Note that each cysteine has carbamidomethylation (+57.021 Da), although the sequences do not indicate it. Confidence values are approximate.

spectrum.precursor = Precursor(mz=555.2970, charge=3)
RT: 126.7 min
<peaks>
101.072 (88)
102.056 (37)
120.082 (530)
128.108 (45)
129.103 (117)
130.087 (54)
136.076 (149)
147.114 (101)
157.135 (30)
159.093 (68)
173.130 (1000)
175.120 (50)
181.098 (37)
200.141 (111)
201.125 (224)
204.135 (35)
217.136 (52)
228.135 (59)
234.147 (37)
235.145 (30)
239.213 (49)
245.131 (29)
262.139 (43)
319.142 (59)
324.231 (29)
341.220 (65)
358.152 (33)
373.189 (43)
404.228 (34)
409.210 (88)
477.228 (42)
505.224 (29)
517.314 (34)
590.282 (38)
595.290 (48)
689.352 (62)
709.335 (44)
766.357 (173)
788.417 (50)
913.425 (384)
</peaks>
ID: NLLYPFQVVEQEGK (99%)
Modifications: none
Elemental formula: C77H118N18O23
Calculated monoisotopic mass: 1662.8617 Da
Error: +4.5 ppm
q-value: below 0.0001
Protein match: Small ribosomal subunit protein uS9m (MRPS9, O94150)
Taxon: Candida albicans
Precursor neutral mass: 1662.869 Da
Order taken from the database: N1-L2, Y4-Q7, E10-E12
What each peak is:
147.114: y1
204.135: y2
590.282: y5
689.352: y6
788.417: y7
228.135: b2
341.220: b3
129.103: y1-H2O
130.087: y1-NH3
200.141: a2
373.189: internal PFQ
101.072: Imm-Q
102.056: Imm-E
120.082: Imm-F
136.076: Imm-Y

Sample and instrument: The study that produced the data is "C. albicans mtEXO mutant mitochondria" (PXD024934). Taxon: Candida albicans. The sample: material: isolated mitochondria; extract: FASP trypsin digest. Protease for the digest: trypsin. Instrument = LTQ Orbitrap Elite; fragmentation = HCD.